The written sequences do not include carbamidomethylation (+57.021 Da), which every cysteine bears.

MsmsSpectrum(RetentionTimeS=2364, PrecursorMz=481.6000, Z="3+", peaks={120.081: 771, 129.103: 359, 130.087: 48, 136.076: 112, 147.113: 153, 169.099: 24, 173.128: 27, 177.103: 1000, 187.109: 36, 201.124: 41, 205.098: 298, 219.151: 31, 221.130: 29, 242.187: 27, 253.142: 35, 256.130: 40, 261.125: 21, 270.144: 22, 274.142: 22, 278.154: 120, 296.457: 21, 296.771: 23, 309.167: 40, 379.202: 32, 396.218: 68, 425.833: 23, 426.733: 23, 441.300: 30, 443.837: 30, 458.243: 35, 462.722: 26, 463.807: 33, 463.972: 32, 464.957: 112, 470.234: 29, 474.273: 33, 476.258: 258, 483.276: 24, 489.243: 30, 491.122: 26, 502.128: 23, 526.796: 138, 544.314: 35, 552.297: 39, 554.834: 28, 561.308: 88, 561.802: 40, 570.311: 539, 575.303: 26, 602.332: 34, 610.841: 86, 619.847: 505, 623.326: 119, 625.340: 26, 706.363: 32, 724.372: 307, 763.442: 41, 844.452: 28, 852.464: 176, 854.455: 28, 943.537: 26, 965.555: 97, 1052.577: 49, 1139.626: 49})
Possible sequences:
#1 GFVSSLKTFPTMK	strong, 90%
Modified residues: none | Mass error: +9.9 ppm | Share of listed intensity explained: 84% | Source protein: Decapping and exoribonuclease protein (DXO, O77932) | Protein's organism: Homo sapiens | Observed mass: 1441.778 Da
Identified fragments:
177.10	a2
120.08	Imm-F
570.31	y10++
619.85	y11++
129.10	y1-H2O
724.37	y6
205.10	b2
476.26	y4
852.46	y7
147.11	y1
526.80	y9++
278.15	y2
623.33	y5
965.56	y8
561.31	y10-H2O++
610.84	y11-H2O++
1139.63	y10
1052.58	y9
130.09	y1-NH3
201.12	SL internal
561.80	y10-NH3++
256.13	VSS-H2O internal
187.11	VS internal
458.24	y4-H2O
474.27	y8-H2O++
706.36	y6-H2O
379.20	y3
173.13	SL-CO internal
242.19	LK internal
483.28	y8++
169.10	VS-H2O internal
426.73	y7++
274.14	VSS internal
261.13	y2-NH3

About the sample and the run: This sample is of Homo sapiens origin. Fragmentation | HCD.